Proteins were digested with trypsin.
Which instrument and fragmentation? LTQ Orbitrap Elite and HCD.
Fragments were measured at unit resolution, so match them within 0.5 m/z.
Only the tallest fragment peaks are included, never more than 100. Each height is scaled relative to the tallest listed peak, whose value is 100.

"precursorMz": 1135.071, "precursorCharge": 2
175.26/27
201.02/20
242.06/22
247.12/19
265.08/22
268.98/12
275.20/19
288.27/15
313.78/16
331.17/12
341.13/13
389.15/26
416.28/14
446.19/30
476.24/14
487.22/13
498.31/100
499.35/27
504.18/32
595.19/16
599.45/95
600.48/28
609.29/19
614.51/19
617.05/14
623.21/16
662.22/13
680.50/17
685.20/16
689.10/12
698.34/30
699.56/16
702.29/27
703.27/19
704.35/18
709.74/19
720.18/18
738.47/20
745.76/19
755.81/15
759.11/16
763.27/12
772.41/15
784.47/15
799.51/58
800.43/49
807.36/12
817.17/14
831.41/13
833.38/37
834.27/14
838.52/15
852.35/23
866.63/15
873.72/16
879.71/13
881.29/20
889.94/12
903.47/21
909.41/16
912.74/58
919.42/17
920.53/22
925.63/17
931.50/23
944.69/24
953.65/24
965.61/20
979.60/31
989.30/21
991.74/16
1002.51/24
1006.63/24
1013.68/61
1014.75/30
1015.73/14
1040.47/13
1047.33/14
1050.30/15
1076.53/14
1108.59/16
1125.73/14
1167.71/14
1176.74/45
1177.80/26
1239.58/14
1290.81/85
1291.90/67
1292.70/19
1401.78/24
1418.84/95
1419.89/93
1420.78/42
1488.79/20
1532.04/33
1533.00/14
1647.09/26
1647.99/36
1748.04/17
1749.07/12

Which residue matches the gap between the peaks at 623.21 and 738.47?
For a gap of 115.26, the match is aspartate (D), with residue mass 115.03.

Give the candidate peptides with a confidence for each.
1. EYNDTDIQNYTLTVTPILR, 99%

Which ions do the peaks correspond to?
175.26 → y1
265.08 → a2
275.20 → b2-H2O
288.27 → y2
389.15 → b3-H2O
498.31 → y4
499.35 → y4 M+1
504.18 → b4-H2O
595.19 → a5
599.45 → y5
600.48 → y5 M+1
623.21 → b5
680.50 → y6-H2O
698.34 → y6
720.18 → b6-H2O
738.47 → b6
799.51 → y7
833.38 → b7-H2O
912.74 → y8
979.60 → b8
989.30 → y17²⁺
1013.68 → y9
1014.75 → y9 M+1
1076.53 → b9-NH3
1176.74 → y10
1177.80 → y10 M+1
1239.58 → b10-NH3
1290.81 → y11
1291.90 → y11 M+1
1401.78 → y12-NH3
1418.84 → y12
1419.89 → y12 M+1
1532.04 → y13
1533.00 → y13 M+1
1647.09 → y14
1748.04 → y15
1749.07 → y15 M+1

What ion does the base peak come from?
The signal at m/z 498.31 is annotated y4: the last 4 residues (PILR), charge 1+.

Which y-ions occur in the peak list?
y1, y2, y4, y5, y6, y7, y8, y9, y10, y11, y12, y13, y14, y15 and y17.